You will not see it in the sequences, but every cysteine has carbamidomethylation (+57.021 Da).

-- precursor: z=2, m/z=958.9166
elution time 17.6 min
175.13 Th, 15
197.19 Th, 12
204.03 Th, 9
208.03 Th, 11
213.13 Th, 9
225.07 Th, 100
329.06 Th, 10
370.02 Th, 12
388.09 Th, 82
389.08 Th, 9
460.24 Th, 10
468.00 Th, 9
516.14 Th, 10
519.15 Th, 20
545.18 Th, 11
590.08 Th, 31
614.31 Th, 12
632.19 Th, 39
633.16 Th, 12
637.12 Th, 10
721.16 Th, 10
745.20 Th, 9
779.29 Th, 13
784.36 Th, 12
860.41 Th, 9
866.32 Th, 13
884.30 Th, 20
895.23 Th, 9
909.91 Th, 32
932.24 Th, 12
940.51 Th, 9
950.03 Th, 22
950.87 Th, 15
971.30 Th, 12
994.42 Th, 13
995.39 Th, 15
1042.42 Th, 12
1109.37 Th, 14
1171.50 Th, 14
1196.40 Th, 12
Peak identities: y1 = 175.13; b2 = 225.07; y3-18 = 329.06; b3-18 = 370.02; b3 = 388.09; b3 isotope = 389.08; b4 = 519.15; b5 = 590.08; y6-18 = 614.31; y6 = 632.19; y6 isotope = 633.16; b6 = 721.16; y7 = 779.29; y8 = 866.32; a8 = 895.23; precursor-18^2+ = 950.03; y9 = 994.42; y10 = 1109.37; y11 = 1196.40
Putative peptide: SHYMAMSDQSFPSTTAR (99%)
Precursor mass error: -0.3 ppm; Intensity explained: 63%; Bonds covered: 11 of 16; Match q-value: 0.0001

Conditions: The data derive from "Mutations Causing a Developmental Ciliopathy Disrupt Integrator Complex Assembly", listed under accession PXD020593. Species in the dataset: Drosophila melanogaster and Homo sapiens. Experimental condition: strain: S2. Peptides were generated by digestion with trypsin. Instrument | Orbitrap Fusion. Expect fragment mass errors of up to 0.5 m/z.